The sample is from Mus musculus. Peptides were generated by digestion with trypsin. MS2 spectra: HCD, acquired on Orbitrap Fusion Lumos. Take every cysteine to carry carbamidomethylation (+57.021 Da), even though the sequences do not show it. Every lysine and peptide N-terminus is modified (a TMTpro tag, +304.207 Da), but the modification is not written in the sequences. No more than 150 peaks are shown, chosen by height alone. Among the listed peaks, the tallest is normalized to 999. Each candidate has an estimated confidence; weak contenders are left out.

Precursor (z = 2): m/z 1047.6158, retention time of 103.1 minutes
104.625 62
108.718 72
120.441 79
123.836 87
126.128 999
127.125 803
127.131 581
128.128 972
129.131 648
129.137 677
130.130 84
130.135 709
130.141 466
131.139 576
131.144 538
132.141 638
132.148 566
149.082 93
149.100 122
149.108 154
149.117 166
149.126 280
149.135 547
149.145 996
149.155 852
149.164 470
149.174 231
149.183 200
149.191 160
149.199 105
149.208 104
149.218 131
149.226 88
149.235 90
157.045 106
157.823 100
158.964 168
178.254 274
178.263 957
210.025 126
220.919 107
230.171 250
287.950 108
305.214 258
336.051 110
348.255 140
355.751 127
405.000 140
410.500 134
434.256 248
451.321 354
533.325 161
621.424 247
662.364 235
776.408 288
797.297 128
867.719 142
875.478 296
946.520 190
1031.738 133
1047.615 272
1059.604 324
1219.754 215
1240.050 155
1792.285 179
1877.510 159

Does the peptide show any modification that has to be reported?
Negative.

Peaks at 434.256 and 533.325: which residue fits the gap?
The step is 99.069; valine (V) has residue mass 99.068 and matches it.

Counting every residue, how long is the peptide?
Number of residues: 14.

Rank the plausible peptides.
EVENVAITALEGLK [secure, 99%]

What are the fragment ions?
126.128 → reporter
127.125 → reporter
127.131 → reporter
128.128 → reporter
129.131 → reporter
129.137 → reporter
130.130 → reporter
130.135 → reporter
130.141 → reporter
131.139 → reporter
131.144 → reporter
132.141 → reporter
132.148 → reporter
305.214 → whole tag
434.256 → b1
451.321 → y1
533.325 → b2
621.424 → y3
662.364 → b3
776.408 → b4
875.478 → b5
946.520 → b6
1047.615 → parent++
1059.604 → b7
1219.754 → y9

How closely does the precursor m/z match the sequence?
Referenced to the computed m/z of 1047.6187, the error is -2.8 ppm.

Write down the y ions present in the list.
y1, y3 and y9.

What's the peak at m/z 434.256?
The ion b1 accounts for m/z 434.256: the first residue (E), charge 1+.